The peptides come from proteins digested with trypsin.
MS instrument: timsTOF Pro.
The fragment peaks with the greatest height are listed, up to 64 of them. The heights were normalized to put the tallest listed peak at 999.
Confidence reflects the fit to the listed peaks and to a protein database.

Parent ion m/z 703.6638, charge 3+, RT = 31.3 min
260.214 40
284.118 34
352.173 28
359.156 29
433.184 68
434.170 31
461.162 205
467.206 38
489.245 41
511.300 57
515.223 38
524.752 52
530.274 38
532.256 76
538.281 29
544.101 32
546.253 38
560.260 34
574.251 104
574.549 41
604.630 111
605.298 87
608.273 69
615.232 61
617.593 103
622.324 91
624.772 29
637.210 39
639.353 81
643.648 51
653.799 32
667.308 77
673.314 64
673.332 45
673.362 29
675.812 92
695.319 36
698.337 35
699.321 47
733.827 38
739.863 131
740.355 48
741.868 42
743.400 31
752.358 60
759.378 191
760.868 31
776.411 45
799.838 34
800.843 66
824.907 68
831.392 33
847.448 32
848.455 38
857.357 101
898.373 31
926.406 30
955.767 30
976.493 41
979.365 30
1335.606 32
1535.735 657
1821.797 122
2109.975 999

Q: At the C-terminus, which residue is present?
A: Lysine, i.e. K.

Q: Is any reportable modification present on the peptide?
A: Yes, it bears cyclisation to pyroglutamate on the N-terminus and carbamidomethylation on C9.

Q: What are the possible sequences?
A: (-17.03)-QADYIGKDC(+57.02)VEAHQNHLK (confidence 99%)

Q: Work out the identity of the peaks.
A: y4 511.300, y5 639.353, y6 776.411, y7 847.448, y8 976.493, y9++ 538.281, y11++ 675.812, y12++ 739.863, y13 1535.735, y14++ 824.907, y15+++ 604.630, b4 461.162, b5 574.251, b7 759.378, b14++ 799.838, y5-NH3 622.324, y11-NH3++ 667.308, b8-NH3 857.357, a5 546.253